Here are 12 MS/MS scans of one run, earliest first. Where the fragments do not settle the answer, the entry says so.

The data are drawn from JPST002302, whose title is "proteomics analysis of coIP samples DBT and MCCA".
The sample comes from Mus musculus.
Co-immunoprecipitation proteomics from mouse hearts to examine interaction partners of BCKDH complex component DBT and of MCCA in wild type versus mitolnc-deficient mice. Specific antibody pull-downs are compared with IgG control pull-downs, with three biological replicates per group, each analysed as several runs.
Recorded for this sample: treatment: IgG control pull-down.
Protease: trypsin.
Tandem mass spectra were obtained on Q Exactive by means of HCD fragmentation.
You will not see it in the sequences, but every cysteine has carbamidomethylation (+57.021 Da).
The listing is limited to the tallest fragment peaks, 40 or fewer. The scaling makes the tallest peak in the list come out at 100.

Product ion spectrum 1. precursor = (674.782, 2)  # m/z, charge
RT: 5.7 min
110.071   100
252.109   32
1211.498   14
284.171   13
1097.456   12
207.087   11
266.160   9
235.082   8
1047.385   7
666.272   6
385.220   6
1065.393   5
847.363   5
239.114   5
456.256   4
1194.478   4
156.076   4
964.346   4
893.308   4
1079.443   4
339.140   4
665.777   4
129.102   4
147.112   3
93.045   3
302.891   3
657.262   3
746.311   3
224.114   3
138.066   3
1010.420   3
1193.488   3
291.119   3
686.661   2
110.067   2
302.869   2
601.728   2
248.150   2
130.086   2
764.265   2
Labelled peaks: -
Interpretation: none found

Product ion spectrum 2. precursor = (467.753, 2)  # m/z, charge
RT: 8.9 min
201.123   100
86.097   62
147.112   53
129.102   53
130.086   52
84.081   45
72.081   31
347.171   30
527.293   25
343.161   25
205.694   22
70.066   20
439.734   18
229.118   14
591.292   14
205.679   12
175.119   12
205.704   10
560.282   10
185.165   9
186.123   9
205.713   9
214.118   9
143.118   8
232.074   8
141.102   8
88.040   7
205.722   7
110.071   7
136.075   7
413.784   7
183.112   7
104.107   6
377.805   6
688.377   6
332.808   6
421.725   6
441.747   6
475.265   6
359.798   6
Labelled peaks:
y1 +K: 147.112
b2 +DI: 229.118
b3 +N: 343.161
y1-18: 129.102
y1-17: 130.086
y2-18: 347.171
y3-18: 475.265
a1: 88.040
a2: 201.123
int(NV-28): 186.123
int(NV): 214.118
int(NVKW(diox)): 560.282
Imm-V: 72.081
Imm-K-17: 84.081
Imm-L/I: 86.097
Interpretation: DINVKW(diox)K
Estimated probability: 90%

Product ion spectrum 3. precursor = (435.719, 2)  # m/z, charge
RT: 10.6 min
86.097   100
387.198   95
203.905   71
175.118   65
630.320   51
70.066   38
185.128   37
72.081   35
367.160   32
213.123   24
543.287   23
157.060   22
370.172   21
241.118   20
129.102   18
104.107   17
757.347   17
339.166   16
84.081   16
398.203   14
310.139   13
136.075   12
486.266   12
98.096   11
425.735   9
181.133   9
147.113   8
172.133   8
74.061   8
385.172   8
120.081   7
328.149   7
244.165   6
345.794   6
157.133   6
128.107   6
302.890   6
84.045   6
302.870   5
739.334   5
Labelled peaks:
y1 +R: 175.118
y3 +PD: 387.198
y4 +V: 486.266
y5 +G: 543.287
y6 +S: 630.320
b2 +(+26)-VD: 241.118
b3 +S: 328.149
b4 +G: 385.172
y3-17: 370.172
b3-18: 310.139
b4-18: 367.160
a1: 98.096
a2: 213.123
Imm-P: 70.066
Imm-V: 72.081
Interpretation: (+26)-VDSGVPDR
Estimated probability: 90%

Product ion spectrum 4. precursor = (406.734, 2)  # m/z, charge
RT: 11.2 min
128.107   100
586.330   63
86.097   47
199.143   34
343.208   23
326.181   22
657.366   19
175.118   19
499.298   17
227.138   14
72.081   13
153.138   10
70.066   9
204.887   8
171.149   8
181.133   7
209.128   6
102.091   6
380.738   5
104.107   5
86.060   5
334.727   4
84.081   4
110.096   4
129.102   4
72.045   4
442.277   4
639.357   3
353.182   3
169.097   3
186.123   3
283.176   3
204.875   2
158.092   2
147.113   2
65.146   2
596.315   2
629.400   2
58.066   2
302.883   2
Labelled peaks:
y1 +R: 175.118
y3 +PA: 343.208
y4 +V: 442.277
y5 +G: 499.298
y6 +S: 586.330
y7 +A: 657.366
b2 +(ac)-LA: 227.138
y1-17: 158.092
y3-17: 326.181
y7-18: 639.357
b2-18: 209.128
b4-18: 353.182
a1: 128.107
a2: 199.143
int(PA): 169.097
Imm-P: 70.066
Imm-V: 72.081
Imm-L/I: 86.097
Interpretation: (ac)-LASGVPAR
Estimated probability: 85%

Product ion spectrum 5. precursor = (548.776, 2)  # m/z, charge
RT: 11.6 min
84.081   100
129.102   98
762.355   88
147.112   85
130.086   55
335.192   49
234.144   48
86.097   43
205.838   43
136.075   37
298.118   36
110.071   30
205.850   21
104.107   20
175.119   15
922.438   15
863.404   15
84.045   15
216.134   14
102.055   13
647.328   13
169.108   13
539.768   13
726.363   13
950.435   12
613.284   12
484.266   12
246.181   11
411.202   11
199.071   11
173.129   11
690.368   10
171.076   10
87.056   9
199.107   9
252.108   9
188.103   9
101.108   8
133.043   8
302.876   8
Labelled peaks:
y1 +K: 147.112
y2 +S: 234.144
y3 +T: 335.192
y5 +YD: 613.284
y6 +I: 726.363
b3 +(fo)-RWI: 484.266
b4 +Y: 647.328
b5 +D: 762.355
b6 +T: 863.404
b7 +S: 950.435
y1-18: 129.102
y1-17: 130.086
y2-18: 216.134
a7: 922.438
parent-18^2+: 539.768
Imm-K-17: 84.081
Imm-L/I: 86.097
Imm-K: 101.108
Imm-Y: 136.075
Interpretation: (fo)-RWIYDTSK
Estimated probability: 85%

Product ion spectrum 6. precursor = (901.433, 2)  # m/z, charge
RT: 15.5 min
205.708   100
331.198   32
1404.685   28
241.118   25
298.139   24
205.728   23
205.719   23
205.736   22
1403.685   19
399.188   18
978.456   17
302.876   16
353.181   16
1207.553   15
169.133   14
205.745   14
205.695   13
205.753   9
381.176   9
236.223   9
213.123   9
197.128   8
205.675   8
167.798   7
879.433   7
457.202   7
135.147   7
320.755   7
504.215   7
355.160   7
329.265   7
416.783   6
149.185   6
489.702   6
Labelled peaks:
y3 +PSK: 331.198
y9: 978.456
y11 +TQ: 1207.553
y13 +PV: 1403.685
b2 +(+26)-VD: 241.118
b3 +G: 298.139
b4 +T: 399.188
b4-18: 381.176
a2: 213.123
y13 M+1: 1404.685
Interpretation: (+26)-VDGTPVTQGMETTQPSK
Estimated probability: 40%

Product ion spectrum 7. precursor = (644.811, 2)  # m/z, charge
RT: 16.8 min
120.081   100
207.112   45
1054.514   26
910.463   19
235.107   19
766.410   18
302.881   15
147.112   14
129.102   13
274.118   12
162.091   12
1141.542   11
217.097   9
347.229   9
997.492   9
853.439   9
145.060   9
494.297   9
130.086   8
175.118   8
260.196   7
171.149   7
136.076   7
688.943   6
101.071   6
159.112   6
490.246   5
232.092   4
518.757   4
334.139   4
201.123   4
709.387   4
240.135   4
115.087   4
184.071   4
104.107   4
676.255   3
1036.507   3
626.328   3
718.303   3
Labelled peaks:
y1 +K: 147.112
y2 +L: 260.196
y3 +S: 347.229
y4 +F: 494.297
y6 +SQ: 709.387
y7 +G: 766.410
y8 +S: 853.439
y9 +G: 910.463
y10 +S: 997.492
y11 +G: 1054.514
y12 +S: 1141.542
b2 +FS: 235.107
y1-18: 129.102
y1-17: 130.086
y10-18^2+: 490.246
y11-18: 1036.507
y11-18^2+: 518.757
b2-18: 217.097
b3-18: 274.118
a2: 207.112
int(SG): 145.060
int(SL): 201.123
int(SGS): 232.092
Imm-Q: 101.071
Imm-F: 120.081
Interpretation: FSGSGSGSQFSLK
Estimated probability: 75%

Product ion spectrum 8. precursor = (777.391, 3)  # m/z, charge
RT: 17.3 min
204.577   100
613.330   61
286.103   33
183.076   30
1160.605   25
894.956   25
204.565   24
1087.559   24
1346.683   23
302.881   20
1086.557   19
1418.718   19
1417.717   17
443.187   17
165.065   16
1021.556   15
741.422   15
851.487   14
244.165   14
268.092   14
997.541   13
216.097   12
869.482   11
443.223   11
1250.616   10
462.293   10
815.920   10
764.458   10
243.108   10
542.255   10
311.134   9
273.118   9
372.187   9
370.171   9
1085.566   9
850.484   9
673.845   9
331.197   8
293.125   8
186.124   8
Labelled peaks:
y2 +PK: 244.165
y3 +S: 331.197
y6 +PGQ: 613.330
y7 +K: 741.422
y8 +Q: 869.482
y9 +Q: 997.541
y10 +Y: 1160.605
y11 +W: 1346.683
y11^2+: 673.845
y12 +A: 1417.717
y14^2+ +NV: 815.920
y16^2+ +GT: 894.956
b4: 443.187
b5 +V: 542.255
b2-18: 183.076
b3-18: 311.134
int(SQ): 216.097
int(QN): 243.108
int(GTN): 273.118
int(PGQS): 370.171
int(NVGT): 372.187
y12 M+1: 1418.718
Interpretation: (ac)-ASQNVGTNVAWYQQKPGQSPK
Estimated probability: 85%

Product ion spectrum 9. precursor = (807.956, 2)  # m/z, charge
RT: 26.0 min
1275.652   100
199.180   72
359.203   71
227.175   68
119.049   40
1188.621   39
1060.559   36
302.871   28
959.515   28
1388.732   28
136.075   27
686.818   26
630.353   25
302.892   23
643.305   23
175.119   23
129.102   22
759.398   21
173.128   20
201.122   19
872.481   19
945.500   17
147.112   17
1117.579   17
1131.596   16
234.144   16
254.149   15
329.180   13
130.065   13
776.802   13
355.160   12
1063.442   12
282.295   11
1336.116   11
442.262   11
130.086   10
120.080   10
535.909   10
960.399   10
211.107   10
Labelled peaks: -
Interpretation: unidentified

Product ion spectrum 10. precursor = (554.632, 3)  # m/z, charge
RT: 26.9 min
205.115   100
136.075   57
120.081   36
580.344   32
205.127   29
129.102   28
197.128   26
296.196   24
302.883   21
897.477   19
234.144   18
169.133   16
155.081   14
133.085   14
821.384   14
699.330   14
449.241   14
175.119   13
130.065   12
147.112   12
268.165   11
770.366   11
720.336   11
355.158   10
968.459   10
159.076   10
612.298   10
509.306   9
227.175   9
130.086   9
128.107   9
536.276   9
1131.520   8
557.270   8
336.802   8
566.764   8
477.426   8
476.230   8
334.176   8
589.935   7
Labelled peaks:
y1 +K: 147.112
y2 +S: 234.144
y5 +YSQ: 612.298
y6 +S: 699.330
y7 +A: 770.366
b2 +(+26)-AV: 197.128
b3 +V: 296.196
b5 +VN: 509.306
b6 +A: 580.344
y1-18: 129.102
y1-17: 130.086
a2: 169.133
Imm-Y: 136.075
Interpretation: (+26)-AVVVNAAQLASYSQSK
Estimated probability: 85%

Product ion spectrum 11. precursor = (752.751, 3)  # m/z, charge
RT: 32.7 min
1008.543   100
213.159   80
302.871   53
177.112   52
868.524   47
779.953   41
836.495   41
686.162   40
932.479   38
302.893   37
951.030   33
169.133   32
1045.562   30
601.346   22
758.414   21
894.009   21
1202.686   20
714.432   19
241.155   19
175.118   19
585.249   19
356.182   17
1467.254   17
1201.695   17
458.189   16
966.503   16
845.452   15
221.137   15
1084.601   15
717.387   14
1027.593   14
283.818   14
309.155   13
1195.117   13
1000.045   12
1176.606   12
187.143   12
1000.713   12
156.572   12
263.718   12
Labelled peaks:
y1 +R: 175.118
y11: 1201.695
y11^2+: 601.346
y13^2+ +LI: 714.432
y14^2+ +M: 779.953
y15^2+ +I: 836.495
y16^2+ +D: 894.009
y17^2+ +N: 951.030
y18^2+ +D: 1008.543
b2 +(+26)-TL: 241.155
b3 +D: 356.182
b5 +ND: 585.249
a2: 213.159
int(LDND): 458.189
Interpretation: (+26)-TLDNDIMLIKLSSP(ox)VTLNAR
Estimated probability: 40%

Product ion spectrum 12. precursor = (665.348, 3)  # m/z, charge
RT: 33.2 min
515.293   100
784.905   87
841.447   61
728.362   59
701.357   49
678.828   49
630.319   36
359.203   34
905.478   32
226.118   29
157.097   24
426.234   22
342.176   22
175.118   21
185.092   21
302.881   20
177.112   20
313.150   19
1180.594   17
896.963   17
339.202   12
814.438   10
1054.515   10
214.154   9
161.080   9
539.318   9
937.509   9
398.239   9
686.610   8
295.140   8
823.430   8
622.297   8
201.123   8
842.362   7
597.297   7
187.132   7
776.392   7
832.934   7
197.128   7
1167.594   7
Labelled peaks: -
Interpretation: not identified